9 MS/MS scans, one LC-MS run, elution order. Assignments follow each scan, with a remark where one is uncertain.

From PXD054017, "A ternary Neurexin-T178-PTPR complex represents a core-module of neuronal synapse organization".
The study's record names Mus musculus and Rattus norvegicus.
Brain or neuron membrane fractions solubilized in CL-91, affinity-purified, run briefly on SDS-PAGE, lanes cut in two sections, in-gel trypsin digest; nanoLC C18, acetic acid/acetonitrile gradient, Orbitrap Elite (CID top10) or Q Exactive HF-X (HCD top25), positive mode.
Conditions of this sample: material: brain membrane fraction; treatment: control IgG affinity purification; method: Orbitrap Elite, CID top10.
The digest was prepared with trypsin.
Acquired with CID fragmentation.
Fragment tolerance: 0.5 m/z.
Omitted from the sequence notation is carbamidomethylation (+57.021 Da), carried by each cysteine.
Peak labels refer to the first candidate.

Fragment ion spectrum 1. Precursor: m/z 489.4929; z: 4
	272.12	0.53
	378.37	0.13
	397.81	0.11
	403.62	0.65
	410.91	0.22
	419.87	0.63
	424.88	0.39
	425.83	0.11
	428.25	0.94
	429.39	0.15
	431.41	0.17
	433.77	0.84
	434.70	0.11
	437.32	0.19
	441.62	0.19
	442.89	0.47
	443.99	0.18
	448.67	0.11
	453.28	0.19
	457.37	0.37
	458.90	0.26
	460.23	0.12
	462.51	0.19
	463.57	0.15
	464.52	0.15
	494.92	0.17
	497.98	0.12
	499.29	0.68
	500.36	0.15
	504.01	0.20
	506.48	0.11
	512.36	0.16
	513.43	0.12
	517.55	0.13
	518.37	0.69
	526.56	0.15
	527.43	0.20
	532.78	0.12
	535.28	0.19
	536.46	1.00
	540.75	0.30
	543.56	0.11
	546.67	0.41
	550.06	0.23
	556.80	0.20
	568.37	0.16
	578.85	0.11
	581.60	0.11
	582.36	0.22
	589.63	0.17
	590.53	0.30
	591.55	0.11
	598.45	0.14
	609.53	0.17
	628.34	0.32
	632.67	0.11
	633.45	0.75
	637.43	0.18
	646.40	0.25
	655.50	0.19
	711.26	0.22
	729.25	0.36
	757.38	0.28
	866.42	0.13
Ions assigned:
* 272.12 = y2
* 403.62 = y11^3
* 428.25 = y4
* 429.39 = y4 iso1
* 442.89 = b8^2
* 499.29 = y5
* 500.36 = y5 iso1
* 518.37 = y14^3
* 536.46 = y10^2
* 590.53 = y16^3
* 628.34 = y6
* 729.25 = b13^2 or b7-H2O
* 757.38 = y7
Possible peptides:
  EGTDKTN[+0.9840]HVSKEEAGVPR (prob. 80%)
  something unlisted (prob. 20%)

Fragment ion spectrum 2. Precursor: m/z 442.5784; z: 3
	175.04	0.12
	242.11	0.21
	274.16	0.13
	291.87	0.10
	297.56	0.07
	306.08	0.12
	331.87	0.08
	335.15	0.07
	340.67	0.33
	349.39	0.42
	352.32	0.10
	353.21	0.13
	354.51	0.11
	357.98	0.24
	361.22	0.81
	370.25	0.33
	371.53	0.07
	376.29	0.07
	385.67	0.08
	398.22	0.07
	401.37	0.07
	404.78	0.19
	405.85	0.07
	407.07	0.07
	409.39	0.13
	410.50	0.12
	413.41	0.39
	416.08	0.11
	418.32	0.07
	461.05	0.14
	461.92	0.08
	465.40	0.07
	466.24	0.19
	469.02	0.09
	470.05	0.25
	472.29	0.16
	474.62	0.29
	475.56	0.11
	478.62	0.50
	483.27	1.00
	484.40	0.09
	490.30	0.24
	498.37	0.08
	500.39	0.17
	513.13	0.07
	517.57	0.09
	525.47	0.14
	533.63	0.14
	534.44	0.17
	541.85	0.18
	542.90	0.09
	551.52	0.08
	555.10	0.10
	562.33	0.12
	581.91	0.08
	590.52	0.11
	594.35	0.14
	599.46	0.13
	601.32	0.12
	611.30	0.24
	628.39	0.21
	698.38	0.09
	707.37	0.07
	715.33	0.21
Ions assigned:
* 175.04 = y1
* 242.11 = b2 or b4^2
* 274.16 = y2
* 353.21 = b3-NH3
* 361.22 = y3
* 370.25 = b3
* 465.40 = b4-H2O
* 472.29 = y4-H2O
* 478.62 = y8^2
* 483.27 = b8^2 or b4
* 490.30 = y4
* 599.46 = y10^2
* 611.30 = b5
* 715.33 = y6
Possible peptides:
  KLQLQN[-17.0265]QESVR (prob. 45%)
  KLQLQNQ[-17.0265]ESVR (prob. 30%)
  something unlisted (prob. 25%)

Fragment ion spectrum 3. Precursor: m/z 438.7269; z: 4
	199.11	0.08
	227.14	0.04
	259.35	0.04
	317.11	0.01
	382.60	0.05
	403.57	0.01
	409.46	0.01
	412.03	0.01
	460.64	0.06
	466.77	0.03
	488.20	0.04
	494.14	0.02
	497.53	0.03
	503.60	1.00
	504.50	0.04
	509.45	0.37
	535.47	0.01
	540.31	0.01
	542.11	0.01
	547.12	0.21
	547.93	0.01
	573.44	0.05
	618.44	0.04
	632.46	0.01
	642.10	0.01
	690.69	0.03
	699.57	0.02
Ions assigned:
* 199.11 = a2
* 227.14 = b2
* 382.60 = y10^3
* 466.77 = y12^3
* 503.60 = y13-H2O^3 or y13-NH3^3
* 509.45 = y13^3
* 547.12 = y14^3
* 573.44 = y10^2
* 618.44 = b11^2
* 699.57 = y12^2
Possible peptides:
  LIQS[+27.9949]HPESAEDLKEK (prob. 55%)
  [+27.9949]-LIQSHPESAEDLKEK (prob. 20%)
  LIQSHPES[+27.9949]AEDLKEK (prob. 15%)
  something unlisted (prob. 10%)

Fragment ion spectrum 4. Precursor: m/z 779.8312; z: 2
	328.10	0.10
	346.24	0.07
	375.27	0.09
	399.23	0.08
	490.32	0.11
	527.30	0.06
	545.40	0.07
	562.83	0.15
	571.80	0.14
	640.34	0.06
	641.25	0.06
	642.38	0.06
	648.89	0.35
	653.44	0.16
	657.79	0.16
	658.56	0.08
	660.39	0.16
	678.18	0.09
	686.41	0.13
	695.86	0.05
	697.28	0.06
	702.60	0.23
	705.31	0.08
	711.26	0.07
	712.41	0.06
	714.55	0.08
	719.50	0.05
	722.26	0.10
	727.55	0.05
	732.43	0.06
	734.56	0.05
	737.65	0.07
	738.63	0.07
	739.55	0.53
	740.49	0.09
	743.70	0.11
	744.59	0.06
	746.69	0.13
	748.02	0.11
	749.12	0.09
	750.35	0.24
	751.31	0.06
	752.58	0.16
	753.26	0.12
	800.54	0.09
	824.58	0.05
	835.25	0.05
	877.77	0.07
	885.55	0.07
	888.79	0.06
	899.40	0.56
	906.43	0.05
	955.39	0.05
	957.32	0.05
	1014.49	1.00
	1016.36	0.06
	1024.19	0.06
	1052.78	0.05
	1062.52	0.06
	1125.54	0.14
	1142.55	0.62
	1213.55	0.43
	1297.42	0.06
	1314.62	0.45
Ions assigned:
* 346.24 = b3
* 375.27 = y3
* 399.23 = b4-H2O
* 490.32 = y4
* 527.30 = b5-H2O
* 545.40 = b5
* 562.83 = y9-H2O^2
* 571.80 = y9^2
* 648.89 = y11-H2O^2
* 653.44 = y5
* 657.79 = y11^2
* 660.39 = b6
* 714.55 = y12^2
* 750.35 = y6-H2O
* 899.40 = y7
* 906.43 = b8
* 1014.49 = y8
* 1125.54 = y9-NH3
* 1142.55 = y9
* 1213.55 = y10
* 1314.62 = y11
Possible peptides:
  MLTAQDMS[+27.9949]YDEAR (prob. 85%)
  something unlisted (prob. 15%)
Calculated mass: 1557.6439 Da
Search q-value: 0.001

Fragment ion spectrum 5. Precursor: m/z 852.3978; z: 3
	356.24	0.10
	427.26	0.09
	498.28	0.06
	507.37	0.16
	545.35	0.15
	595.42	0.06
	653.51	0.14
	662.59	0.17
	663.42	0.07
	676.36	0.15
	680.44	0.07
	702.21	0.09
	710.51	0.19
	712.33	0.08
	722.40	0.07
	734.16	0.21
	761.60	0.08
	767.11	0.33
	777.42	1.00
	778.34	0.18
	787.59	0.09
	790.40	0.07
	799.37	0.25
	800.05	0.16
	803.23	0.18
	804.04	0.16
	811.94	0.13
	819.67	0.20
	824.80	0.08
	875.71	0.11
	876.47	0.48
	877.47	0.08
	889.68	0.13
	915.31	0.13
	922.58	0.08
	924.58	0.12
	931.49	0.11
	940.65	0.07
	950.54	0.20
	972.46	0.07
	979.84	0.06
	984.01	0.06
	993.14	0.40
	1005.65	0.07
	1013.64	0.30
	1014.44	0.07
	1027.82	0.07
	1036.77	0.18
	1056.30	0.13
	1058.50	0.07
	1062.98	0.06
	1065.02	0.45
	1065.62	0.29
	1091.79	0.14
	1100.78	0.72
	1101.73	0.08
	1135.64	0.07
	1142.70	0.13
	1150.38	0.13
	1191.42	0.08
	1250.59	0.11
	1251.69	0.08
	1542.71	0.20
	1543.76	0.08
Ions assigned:
* 356.24 = b3
* 427.26 = b4
* 507.37 = y8^2
* 545.35 = y4
* 653.51 = y10^2
* 662.59 = y16^3
* 676.36 = y5
* 680.44 = a7
* 734.16 = y19^3
* 767.11 = y20^3
* 777.42 = y6
* 778.34 = y6 iso1
* 800.05 = y21^3
* 803.23 = y13^2
* 876.47 = y7
* 877.47 = y7 iso1
* 922.58 = a9
* 924.58 = y15^2
* 931.49 = b17-H2O^2
* 940.65 = b17^2
* 950.54 = b9
* 984.01 = y16-H2O^2
* 993.14 = y16^2
* 1013.64 = y8
* 1014.44 = y8 iso1
* 1036.77 = y17^2
* 1062.98 = b19^2
* 1065.02 = y18^2
* 1091.79 = y19-H2O^2
* 1100.78 = y19^2
* 1135.64 = b11
* 1142.70 = y9
* 1150.38 = y20^2
* 1250.59 = b12
* 1251.69 = b12 iso1
* 1542.71 = b14
* 1543.76 = b14 iso1
Possible peptides:
  [+27.9949]-EVVAGSHELGQDYEHVTMLQER (prob. 85%)
  something unlisted (prob. 15%)
Calculated mass: 2554.1758 Da
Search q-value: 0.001

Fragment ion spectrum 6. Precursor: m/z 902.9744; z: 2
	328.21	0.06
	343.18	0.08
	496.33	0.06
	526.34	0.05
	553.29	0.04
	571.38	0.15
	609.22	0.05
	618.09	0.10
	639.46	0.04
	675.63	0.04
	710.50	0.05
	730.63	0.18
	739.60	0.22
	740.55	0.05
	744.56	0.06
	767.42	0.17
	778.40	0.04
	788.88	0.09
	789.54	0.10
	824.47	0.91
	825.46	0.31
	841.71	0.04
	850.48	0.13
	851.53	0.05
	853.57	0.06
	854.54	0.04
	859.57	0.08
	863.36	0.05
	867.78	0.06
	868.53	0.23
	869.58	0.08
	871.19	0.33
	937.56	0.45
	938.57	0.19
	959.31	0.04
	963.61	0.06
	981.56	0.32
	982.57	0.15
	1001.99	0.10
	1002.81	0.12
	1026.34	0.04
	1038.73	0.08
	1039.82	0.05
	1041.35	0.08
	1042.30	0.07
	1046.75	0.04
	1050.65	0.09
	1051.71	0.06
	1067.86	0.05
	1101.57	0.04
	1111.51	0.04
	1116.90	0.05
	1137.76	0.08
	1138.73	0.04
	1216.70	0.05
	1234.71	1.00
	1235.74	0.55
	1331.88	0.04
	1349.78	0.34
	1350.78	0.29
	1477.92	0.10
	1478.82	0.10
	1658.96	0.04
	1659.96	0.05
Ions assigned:
* 328.21 = b3
* 496.33 = y4
* 553.29 = b5-H2O
* 571.38 = b5
* 618.09 = y12^2
* 675.63 = y13^2
* 710.50 = y6
* 730.63 = y14-H2O^2
* 739.60 = y14^2
* 767.42 = y7
* 788.88 = y15^2
* 824.47 = y8
* 825.46 = y8 iso1
* 850.48 = b8-H2O
* 868.53 = b8
* 869.58 = b8 iso1
* 937.56 = y9
* 938.57 = y9 iso1
* 963.61 = b9-H2O
* 981.56 = b9
* 982.57 = b9 iso1
* 1038.73 = b10
* 1039.82 = b10 iso1
* 1050.65 = y10
* 1051.71 = y10 iso1
* 1137.76 = y11
* 1138.73 = y11 iso1
* 1216.70 = y12-H2O
* 1234.71 = y12
* 1235.74 = y12 iso1
* 1331.88 = y13-H2O
* 1349.78 = y13
* 1350.78 = y13 iso1
* 1477.92 = y14 or b15-H2O
* 1658.96 = b16
* 1659.96 = b16 iso1
Possible peptides:
  DLVQDPSLLGGTIS[+27.9949]AYK (prob. 85%)
  something unlisted (prob. 15%)
Calculated mass: 1803.9254 Da
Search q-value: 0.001

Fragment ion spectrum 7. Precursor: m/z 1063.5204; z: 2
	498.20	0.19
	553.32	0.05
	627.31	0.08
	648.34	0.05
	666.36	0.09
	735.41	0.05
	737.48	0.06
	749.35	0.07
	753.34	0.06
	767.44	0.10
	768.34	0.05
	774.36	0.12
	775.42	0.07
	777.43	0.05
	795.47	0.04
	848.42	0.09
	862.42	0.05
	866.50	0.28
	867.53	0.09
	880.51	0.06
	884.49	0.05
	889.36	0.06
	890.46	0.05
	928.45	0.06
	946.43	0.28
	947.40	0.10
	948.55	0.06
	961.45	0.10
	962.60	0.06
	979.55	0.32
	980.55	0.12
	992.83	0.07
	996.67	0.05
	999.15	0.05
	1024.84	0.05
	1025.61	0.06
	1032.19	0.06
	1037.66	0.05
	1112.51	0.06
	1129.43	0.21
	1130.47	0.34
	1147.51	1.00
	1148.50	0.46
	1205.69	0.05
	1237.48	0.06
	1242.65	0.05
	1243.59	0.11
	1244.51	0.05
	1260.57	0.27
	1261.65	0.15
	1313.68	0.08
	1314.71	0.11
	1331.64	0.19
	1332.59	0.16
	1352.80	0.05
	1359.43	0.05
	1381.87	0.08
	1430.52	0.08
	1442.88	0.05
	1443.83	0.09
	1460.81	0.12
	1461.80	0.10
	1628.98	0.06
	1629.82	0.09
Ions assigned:
* 498.20 = y4
* 553.32 = b5
* 627.31 = y5
* 648.34 = b6-H2O
* 666.36 = b6
* 767.44 = a7
* 774.36 = y6
* 775.42 = y6 iso1
* 777.43 = b7-H2O
* 795.47 = b7
* 848.42 = b8-H2O
* 866.50 = b8
* 867.53 = b8 iso1
* 889.36 = y7
* 928.45 = y8-H2O
* 946.43 = y8
* 947.40 = y8 iso1
* 961.45 = b9-H2O
* 979.55 = b9
* 980.55 = b9 iso1
* 1129.43 = y10-H2O
* 1130.47 = y10-NH3
* 1147.51 = y10
* 1148.50 = y10 iso1
* 1242.65 = y11-H2O
* 1243.59 = y11-NH3
* 1244.51 = y11-NH3 iso1
* 1260.57 = y11
* 1261.65 = y11 iso1
* 1313.68 = y12-H2O
* 1331.64 = y12
* 1332.59 = y12 iso1
* 1352.80 = b13
* 1460.81 = y13
* 1461.80 = y13 iso1
Possible peptides:
  VT[-18.0106]EQLIEAISNGDFESYTK (prob. 45%)
  VTE[-18.0106]QLIEAISNGDFESYTK (prob. 40%)
  something unlisted (prob. 15%)

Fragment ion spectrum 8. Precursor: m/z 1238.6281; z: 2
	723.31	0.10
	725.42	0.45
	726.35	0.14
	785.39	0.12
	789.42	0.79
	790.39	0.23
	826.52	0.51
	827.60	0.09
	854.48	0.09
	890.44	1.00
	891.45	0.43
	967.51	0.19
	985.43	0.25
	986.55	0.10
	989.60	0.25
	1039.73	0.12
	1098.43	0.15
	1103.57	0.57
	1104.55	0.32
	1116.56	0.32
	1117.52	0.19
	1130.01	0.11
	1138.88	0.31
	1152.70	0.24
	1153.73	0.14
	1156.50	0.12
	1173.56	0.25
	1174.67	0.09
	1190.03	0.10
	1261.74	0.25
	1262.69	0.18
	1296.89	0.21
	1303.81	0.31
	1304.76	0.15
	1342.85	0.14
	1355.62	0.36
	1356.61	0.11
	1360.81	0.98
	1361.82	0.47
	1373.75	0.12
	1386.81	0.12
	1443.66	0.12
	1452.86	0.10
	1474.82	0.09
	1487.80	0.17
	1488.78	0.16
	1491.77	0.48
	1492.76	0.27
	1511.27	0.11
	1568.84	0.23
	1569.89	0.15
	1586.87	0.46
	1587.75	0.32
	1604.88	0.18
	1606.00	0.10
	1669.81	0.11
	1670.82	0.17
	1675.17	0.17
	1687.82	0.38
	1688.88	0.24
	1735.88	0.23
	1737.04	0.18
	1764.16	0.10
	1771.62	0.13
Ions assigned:
* 723.31 = b8-H2O
* 789.42 = y7
* 790.39 = y7 iso1
* 854.48 = b9-H2O
* 890.44 = y8
* 891.45 = y8 iso1
* 967.51 = b10-H2O
* 985.43 = b10
* 986.55 = b10 iso1
* 989.60 = y9
* 1098.43 = b11-H2O
* 1103.57 = y10
* 1104.55 = y10 iso1
* 1116.56 = b11
* 1117.52 = b11 iso1
* 1138.88 = y22^2
* 1173.56 = b12
* 1174.67 = b12 iso1
* 1303.81 = y12
* 1304.76 = y12 iso1
* 1355.62 = b14-H2O
* 1356.61 = b14-H2O iso1
* 1360.81 = y13
* 1361.82 = y13 iso1
* 1373.75 = b14
* 1487.80 = b15
* 1488.78 = b15 iso1
* 1491.77 = y14
* 1492.76 = y14 iso1
* 1568.84 = b16-H2O
* 1569.89 = b16-H2O iso1
* 1586.87 = b16
* 1587.75 = b16 iso1
* 1604.88 = y15
* 1606.00 = y15 iso1
* 1669.81 = b17-H2O
* 1670.82 = b17-NH3
* 1687.82 = b17
* 1688.88 = b17 iso1
* 1735.88 = y16
* 1737.04 = y16 iso1
Possible peptides:
  EAPGMALAMLMGSLNVTPLGM[+15.9949]LSR (prob. 90%)
Calculated mass: 2475.2358 Da

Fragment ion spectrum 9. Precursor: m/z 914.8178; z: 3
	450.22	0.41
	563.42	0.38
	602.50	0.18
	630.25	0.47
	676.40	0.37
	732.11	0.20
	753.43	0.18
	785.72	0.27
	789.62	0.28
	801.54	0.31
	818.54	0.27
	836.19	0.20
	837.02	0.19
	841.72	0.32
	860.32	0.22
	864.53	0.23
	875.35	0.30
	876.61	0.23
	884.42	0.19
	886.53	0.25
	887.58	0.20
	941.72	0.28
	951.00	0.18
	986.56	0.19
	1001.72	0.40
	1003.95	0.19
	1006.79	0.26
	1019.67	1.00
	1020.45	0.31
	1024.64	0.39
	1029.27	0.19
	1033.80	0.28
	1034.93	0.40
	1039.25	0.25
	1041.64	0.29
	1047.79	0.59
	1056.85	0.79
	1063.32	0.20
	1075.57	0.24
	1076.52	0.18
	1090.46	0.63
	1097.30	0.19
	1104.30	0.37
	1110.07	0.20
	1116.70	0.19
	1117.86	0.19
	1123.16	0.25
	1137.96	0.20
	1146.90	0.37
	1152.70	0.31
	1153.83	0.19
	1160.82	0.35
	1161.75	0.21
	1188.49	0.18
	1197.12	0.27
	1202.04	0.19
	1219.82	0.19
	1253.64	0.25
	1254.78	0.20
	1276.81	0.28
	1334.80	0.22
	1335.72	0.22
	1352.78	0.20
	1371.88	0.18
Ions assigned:
* 450.22 = y4
* 563.42 = y5
* 630.25 = b5
* 676.40 = y6
* 789.62 = y7
* 864.53 = a7
* 1019.67 = y9
* 1024.64 = b18-H2O^2
* 1033.80 = b18^2
* 1056.85 = y19^2
* 1090.46 = b19^2
* 1146.90 = b20^2
* 1152.70 = b9
* 1153.83 = b9 iso1
* 1197.12 = b21^2
* 1219.82 = y11
* 1253.64 = b10
* 1276.81 = y12
* 1334.80 = b11-H2O
* 1335.72 = b11-H2O iso1
* 1352.78 = b11
Possible peptides:
  DTWNIFDFITVIGSITEIILTDSK picked at isotope +1 (prob. 99%)
Calculated mass: 2740.4211 Da
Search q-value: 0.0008